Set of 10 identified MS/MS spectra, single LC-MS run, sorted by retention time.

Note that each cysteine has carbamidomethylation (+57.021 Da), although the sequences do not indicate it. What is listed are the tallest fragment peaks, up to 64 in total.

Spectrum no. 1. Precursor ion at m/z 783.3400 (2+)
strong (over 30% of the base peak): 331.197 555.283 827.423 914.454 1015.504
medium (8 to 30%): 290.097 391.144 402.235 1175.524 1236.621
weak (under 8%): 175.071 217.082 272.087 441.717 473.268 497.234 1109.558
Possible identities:
1. SSDTCTSPEQAAPSK (99%)
Mods: only the fixed ones | Mass error: -1.3 ppm | Share of listed intensity explained: 87% | Bond coverage: 9 of 14 | Source protein: Glycosyl transferase, group 2 family protein (PP_1792, Q88LY4) | Location: 454-468 | Measured neutral mass: 1564.665 Da
Peak annotations:
m/z 175.071: b2
m/z 217.082: internal-DT
m/z 272.087: b3-H2O
m/z 290.097: b3
m/z 331.197: y3
m/z 391.144: b4
m/z 402.235: y4
m/z 473.268: y5
m/z 497.234: internal-PEQAA
m/z 827.423: y8
m/z 914.454: y9
m/z 1015.504: y10
m/z 1175.524: y11

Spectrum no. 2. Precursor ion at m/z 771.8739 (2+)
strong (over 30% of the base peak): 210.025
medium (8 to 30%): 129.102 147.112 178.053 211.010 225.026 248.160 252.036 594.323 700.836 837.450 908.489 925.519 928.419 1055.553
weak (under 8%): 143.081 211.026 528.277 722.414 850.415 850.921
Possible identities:
1. AASEEFADKGFAATK (99%)
Mods: none | Mass error: -1.9 ppm | Share of listed intensity explained: 35% | Bond coverage: 8 of 14 | Source protein: TetR family transcriptional regulator (PP_4295, Q88F05) | Location: 15-29 | Measured neutral mass: 1541.733 Da
Peak annotations:
m/z 129.102: y1-H2O
m/z 143.081: b2
m/z 147.112: y1
m/z 248.160: y2
m/z 528.277: y10++
m/z 594.323: y6
m/z 700.836: y13++
m/z 722.414: y7
m/z 837.450: y8
m/z 908.489: y9
m/z 1055.553: y10

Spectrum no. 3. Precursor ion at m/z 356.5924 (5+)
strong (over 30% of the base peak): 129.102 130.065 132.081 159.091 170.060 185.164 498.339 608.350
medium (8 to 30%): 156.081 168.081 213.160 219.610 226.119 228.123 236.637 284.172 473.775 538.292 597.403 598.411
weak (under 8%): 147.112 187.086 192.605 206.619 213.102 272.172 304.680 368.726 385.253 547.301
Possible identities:
1. KNWAWEEVKPQVHK (90%)
Mods: none | Mass error: -0.4 ppm | Share of listed intensity explained: 35% | Bond coverage: 5 of 13 | Source protein: Adenosylhomocysteinase (ahcY, A5WA09) | Location: 335-348 | Measured neutral mass: 1777.926 Da
Peak annotations:
m/z 129.102: y1-H2O
m/z 147.112: y1
m/z 159.091: W immonium
m/z 226.119: b2-NH3
m/z 284.172: y2
m/z 304.680: y5++
m/z 368.726: y6++
m/z 473.775: y8-H2O++
m/z 538.292: y9-H2O++
m/z 547.301: y9++
m/z 608.350: y5

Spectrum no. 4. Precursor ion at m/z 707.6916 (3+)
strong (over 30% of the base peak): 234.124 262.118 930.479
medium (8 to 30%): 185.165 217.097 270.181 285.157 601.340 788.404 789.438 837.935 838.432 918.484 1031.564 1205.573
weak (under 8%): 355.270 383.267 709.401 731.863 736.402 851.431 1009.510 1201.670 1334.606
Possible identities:
1. NFGQVLKEGPAEDFANKEK (90%)
Mods: none | Mass error: -0.4 ppm | Share of listed intensity explained: 70% | Bond coverage: 8 of 18 | Source protein: Chaperone protein HtpG (htpG, Q88FB9) | Location: 383-401 | Measured neutral mass: 2120.053 Da
Peak annotations:
m/z 234.124: a2
m/z 262.118: b2
m/z 285.157: internal-GQV
m/z 731.863: y13++
m/z 736.402: y6
m/z 788.404: y14++
m/z 837.935: y15++
m/z 838.432: y15++ 13C
m/z 851.431: y7
m/z 930.479: y17++
m/z 1205.573: y11
m/z 1334.606: y12

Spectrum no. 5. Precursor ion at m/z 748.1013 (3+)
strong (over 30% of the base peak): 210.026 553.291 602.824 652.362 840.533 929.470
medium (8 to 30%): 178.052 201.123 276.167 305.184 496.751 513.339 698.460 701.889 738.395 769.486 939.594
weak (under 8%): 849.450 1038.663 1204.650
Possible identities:
1. DLAGHVGRADLVVVAAGKPGLVK (90%)
Mods: none | Mass error: -6.1 ppm | Share of listed intensity explained: 71% | Bond coverage: 8 of 22 | Source protein: Bifunctional protein FolD 2 (folD2, Q88KM5) | Location: 195-217 | Measured neutral mass: 2241.282 Da
Peak annotations:
m/z 201.123: a2
m/z 496.751: b10++
m/z 513.339: y5
m/z 553.291: b11++
m/z 602.824: b12++
m/z 652.362: b13++
m/z 698.460: y7
m/z 701.889: b14++
m/z 769.486: y8
m/z 840.533: y9
m/z 939.594: y10
m/z 1038.663: y11
m/z 1204.650: b12

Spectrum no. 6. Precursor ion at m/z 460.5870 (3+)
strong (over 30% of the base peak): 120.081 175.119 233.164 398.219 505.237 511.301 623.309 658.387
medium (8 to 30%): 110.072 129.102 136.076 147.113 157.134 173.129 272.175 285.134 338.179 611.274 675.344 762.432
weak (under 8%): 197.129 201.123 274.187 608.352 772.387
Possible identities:
1. FHLLPPGISQDR (99%)
Mods: none | Mass error: +2.5 ppm | Share of listed intensity explained: 63% | Bond coverage: 8 of 11 | Source protein: Lipopolysaccharide glucosyltransferase I (waaG, Q88QZ1) | Location: 162-173 | Measured neutral mass: 1378.739 Da
Peak annotations:
m/z 110.072: H immonium
m/z 120.081: F immonium
m/z 173.129: internal-IS-CO
m/z 175.119: y1
m/z 201.123: internal-IS
m/z 285.134: b2
m/z 338.179: y6++
m/z 398.219: b3
m/z 505.237: y4
m/z 511.301: b4
m/z 608.352: b5
m/z 675.344: y6
m/z 762.432: b7
m/z 772.387: y7

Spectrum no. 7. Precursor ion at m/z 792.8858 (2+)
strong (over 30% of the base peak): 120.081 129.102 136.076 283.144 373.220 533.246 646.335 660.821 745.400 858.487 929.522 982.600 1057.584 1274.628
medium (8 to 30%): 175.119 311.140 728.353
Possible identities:
1. YFGCQALVLCPTR (95%)
2. YFGCQALVICPTR (5%)
Leucine and isoleucine cannot be told apart here.
Mods: only the fixed ones | Mass error: -1.1 ppm | Share of listed intensity explained: 85% | Bond coverage: 9 of 12 | Source protein: ATP-dependent RNA helicase, specific for 23S rRNA (dbpA, Q88D75) | Location: 72-84 | Measured neutral mass: 1583.757 Da
Peak annotations under the best match:
m/z 120.081: F immonium
m/z 136.076: Y immonium
m/z 175.119: y1
m/z 283.144: a2
m/z 311.140: b2
m/z 373.220: y3
m/z 533.246: y4
m/z 646.335: y5
m/z 745.400: y6
m/z 858.487: y7
m/z 929.522: y8
m/z 1057.584: y9
m/z 1274.628: y11

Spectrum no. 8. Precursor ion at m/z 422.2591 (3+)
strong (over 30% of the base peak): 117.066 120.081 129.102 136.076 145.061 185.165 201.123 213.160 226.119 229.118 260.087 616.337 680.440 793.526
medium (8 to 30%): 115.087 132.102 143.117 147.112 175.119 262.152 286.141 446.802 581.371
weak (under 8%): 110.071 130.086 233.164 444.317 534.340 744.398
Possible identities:
1. SGDLVLVHLALK (99%)
Mods: none | Mass error: +0.3 ppm | Share of listed intensity explained: 44% | Bond coverage: 8 of 11 | Source protein: Alpha-2-macroglobulin (yfhM, Q88QC4) | Location: 1505-1516 | Measured neutral mass: 1263.755 Da
Peak annotations:
m/z 110.071: H immonium
m/z 117.066: a2
m/z 129.102: y1-H2O
m/z 130.086: y1-NH3
m/z 145.061: b2
m/z 147.112: y1
m/z 260.087: b3
m/z 286.141: internal-GDL
m/z 444.317: y4
m/z 446.802: y8++
m/z 581.371: y5
m/z 680.440: y6
m/z 793.526: y7

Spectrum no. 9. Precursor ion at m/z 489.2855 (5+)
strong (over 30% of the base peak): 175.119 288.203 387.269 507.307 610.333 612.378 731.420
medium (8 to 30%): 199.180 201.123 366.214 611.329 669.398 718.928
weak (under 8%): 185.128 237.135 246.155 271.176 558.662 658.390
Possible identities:
1. GGLDKWLVHVNPIDREILVLR (90%)
Mods: none | Mass error: +0.2 ppm | Share of listed intensity explained: 69% | Bond coverage: 7 of 20 | Source protein: RNA polymerase sigma factor SigX (PP_2088, Q88L47) | Location: 134-154 | Measured neutral mass: 2441.391 Da
Peak annotations:
m/z 175.119: y1
m/z 237.135: internal-VH
m/z 271.176: y2-NH3
m/z 288.203: y2
m/z 387.269: y3
m/z 507.307: y8++
m/z 610.333: b11++
m/z 612.378: y10++
m/z 669.398: y11++
m/z 718.928: y12++

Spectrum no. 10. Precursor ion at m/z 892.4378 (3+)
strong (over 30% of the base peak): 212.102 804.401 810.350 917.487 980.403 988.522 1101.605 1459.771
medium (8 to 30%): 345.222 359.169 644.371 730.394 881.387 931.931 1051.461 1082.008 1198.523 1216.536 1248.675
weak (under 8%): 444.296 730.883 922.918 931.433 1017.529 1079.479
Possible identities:
1. IHDCANVATSFPNFLALCAEVGIR (90%)
Mods: only the fixed ones | Mass error: -3.0 ppm | Share of listed intensity explained: 87% | Bond coverage: 11 of 23 | Source protein: 3-phosphoshikimate 1-carboxyvinyltransferase (aroA, Q88M05) | Location: 716-739 | Measured neutral mass: 2674.292 Da
Peak annotations:
m/z 212.102: internal-PN
m/z 345.222: y3
m/z 359.169: internal-FPN
m/z 444.296: y4
m/z 644.371: y6
m/z 730.394: y13++
m/z 804.401: y7
m/z 810.350: b7
m/z 881.387: b8
m/z 917.487: y8
m/z 988.522: y9
m/z 1051.461: b10-H2O
m/z 1101.605: y10
m/z 1198.523: b11-H2O
m/z 1216.536: b11
m/z 1248.675: y11
m/z 1459.771: y13

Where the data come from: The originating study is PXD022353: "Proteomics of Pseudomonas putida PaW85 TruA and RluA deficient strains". Species sampled: Pseudomonas putida KT2440. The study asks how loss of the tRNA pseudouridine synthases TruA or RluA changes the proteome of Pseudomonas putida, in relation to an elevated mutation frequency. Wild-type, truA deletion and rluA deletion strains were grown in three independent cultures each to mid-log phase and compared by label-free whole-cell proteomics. Experimental condition: strain: PaW85 (KT2440 isogenic); material: whole cells; genotype: truA deletion; medium: M9 glucose + casamino acids; time: mid-log phase. The digesting enzyme was trypsin. Spectra from LTQ Orbitrap XL.